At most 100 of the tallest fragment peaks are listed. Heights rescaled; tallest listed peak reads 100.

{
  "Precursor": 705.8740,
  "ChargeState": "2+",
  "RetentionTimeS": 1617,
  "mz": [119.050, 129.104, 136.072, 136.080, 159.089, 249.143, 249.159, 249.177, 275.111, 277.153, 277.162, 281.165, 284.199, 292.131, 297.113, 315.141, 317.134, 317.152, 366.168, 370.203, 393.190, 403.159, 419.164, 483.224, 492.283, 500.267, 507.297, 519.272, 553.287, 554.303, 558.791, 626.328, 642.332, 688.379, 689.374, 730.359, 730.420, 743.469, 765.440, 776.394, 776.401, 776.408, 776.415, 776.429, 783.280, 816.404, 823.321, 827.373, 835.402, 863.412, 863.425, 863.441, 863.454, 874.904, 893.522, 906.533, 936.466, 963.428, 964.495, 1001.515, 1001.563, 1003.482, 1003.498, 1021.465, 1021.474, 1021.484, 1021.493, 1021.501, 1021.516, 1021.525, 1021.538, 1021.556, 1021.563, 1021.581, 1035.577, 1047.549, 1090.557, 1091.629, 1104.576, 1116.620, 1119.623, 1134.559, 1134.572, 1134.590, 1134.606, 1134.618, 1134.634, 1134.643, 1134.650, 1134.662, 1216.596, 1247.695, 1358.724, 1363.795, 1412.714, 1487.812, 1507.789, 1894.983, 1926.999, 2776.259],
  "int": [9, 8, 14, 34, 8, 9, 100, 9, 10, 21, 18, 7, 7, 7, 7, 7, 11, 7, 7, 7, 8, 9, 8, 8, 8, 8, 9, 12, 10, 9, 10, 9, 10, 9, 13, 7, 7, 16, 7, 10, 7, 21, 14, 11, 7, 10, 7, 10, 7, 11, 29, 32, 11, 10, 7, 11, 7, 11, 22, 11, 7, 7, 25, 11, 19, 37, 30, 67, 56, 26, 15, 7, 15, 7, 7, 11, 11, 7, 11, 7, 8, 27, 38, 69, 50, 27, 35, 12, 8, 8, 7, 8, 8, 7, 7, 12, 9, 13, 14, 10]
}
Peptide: YIIGTSSVARAWS
Estimated probability: 0.99
Modifications: none
Chemical formula: C64H99N17O19
Monoisotopic mass: 1409.7303 Da
Intensity explained: 29%
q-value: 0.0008
Source protein: High affinity cationic amino acid transporter 1 (SLC7A1, P30825)
Residues: 121-133
Peak assignments: 159.089: Imm-W | 249.159: a2 | 277.153: b2 | 284.199: int. IIG | 292.131: y2 | 519.272: y4 | 558.791: y11-H2O++ | 689.374: y6 | 776.408: y7 | 863.441: y8 | 964.495: y9 | 1003.498: y10-H2O | 1021.501: y10 | 1091.629: a11 | 1119.623: b11 | 1134.590: y11 | 1247.695: y12

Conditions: This sample is of Homo sapiens origin. Sample details: run type: fraction series; strain: IHW09043; material: HLA-homozygous B lymphoblastoid cells; medium: RPMI with 15% fetal bovine serum and sodium pyruvate; extract: HLA-DQ-bound peptides (SPVL3 antibody affinity eluate); fraction: RP-HPLC fraction 22. Was there a digestion step? No, the peptides were measured without protease treatment. The mass spectrometer used for acquisition was TripleTOF 5600.